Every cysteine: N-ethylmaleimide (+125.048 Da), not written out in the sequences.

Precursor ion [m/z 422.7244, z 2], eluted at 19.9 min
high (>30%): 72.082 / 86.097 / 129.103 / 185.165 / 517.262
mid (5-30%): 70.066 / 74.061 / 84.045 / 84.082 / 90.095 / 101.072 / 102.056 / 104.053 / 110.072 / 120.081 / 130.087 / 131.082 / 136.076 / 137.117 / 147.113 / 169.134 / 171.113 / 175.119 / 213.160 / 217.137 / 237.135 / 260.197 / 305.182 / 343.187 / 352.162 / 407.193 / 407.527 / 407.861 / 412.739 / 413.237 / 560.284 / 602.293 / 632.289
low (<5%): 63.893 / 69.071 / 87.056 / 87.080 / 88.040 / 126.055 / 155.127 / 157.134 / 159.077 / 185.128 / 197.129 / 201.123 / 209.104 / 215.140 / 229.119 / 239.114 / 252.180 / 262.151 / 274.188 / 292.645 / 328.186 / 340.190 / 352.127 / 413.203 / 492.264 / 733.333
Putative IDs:
1. VIDPDTGK [fairly confident]
Chemical formula: C36H61N9O14 | Mass error: +0.5 ppm | Matched intensity: 57% | From protein: Luciferin 4-monooxygenase (Dmel\CG6178, Q9VCC6) | Protein's organism: Drosophila melanogaster | Observed mass: 843.434 Da
Ions assigned: 86.10 imm. L/I, 72.08 imm. V, 185.17 a2, 129.10 y1-H2O, 517.26 y5, 632.29 y6, 70.07 imm. P, 147.11 y1, 84.08 imm. K-NH3, 213.16 b2, 305.18 y3, 130.09 y1-NH3, 74.06 imm. T, 131.08 internal TG-CO, 88.04 imm. D, 159.08 internal TG, 229.12 internal ID, 328.19 b3, 201.12 internal ID-CO

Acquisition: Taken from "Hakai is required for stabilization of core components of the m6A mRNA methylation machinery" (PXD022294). Origin (species): Drosophila melanogaster. Recorded for this sample: strain: S2R+; material: cells; silac mix: Hakai knockdown (heavy) vs lacZ control knockdown (light), forward. Proteins were subjected to digestion with trypsin. Precursors were fragmented using HCD; instrument: Q Exactive Plus.